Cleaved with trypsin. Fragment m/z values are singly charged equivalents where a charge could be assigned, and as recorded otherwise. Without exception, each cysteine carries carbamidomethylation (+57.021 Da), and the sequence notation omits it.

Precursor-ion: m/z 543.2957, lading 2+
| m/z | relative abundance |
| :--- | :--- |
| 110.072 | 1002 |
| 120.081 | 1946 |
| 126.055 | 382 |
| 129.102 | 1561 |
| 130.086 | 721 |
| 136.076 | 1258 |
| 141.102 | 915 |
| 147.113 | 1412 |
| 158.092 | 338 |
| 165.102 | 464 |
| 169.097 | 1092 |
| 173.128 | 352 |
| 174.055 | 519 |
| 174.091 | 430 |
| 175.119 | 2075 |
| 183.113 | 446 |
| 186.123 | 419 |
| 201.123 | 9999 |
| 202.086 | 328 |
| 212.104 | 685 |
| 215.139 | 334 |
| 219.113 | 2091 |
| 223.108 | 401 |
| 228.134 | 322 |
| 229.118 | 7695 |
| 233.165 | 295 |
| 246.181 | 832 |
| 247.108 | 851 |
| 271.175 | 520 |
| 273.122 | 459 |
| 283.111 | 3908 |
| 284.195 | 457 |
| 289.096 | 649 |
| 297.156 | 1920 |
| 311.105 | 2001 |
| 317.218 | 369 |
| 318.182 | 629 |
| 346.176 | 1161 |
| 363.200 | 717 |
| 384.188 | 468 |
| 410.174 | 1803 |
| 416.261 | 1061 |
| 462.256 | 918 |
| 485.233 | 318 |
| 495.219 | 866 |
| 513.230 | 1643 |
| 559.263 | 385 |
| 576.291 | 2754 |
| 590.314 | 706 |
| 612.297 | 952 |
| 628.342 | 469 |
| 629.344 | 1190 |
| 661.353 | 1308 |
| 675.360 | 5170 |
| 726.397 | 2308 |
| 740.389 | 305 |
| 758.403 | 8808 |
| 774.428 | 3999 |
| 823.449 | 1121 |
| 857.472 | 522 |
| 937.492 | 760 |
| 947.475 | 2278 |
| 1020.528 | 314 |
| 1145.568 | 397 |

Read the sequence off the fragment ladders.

The precursor has m/z 543.2957 and charge 2+, which gives a neutral mass of 1084.577 Da.

y series read C-terminus first; origin at water plus a proton (19.018):
y1 147.113: +128.095 = K
y2 246.181: +99.068 = V
y4 462.256: +216.075 = maybe D + T, or E + S; order not shown
y5 590.314: +128.058 = Q
y6 661.353: +71.039 = A
y7 758.403: +97.050 = P
y8 857.472: +99.069 = V
Taking the last y ion from MH+ leaves 228.11 = maybe D + L/I, or E + V, or M + P; order not shown

Result: [228.11]VPAQ[216.075]VK, incomplete where a mass is shown.

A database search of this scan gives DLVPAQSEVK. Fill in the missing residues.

- DL: calculated 228.111, observed 228.11
- SE: calculated 216.075, observed 216.075
The whole peptide comes to 1084.576 Da, against 1084.577 measured.

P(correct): 0.99
What each peak is: 147.11 y1+, 246.18 y2+, 462.26 y4+, 590.31 y5+, 661.35 y6+, 758.40 y7+, 857.47 y8+, 229.12 b2+, 129.10 y1-H2O+, 130.09 y1-NH3+, 740.39 y7-H2O+, 201.12 a2+, 297.16 int(PAQ), 384.19 int(PAQS), 513.23 int(PAQSE), 612.30 int(PAQSEV)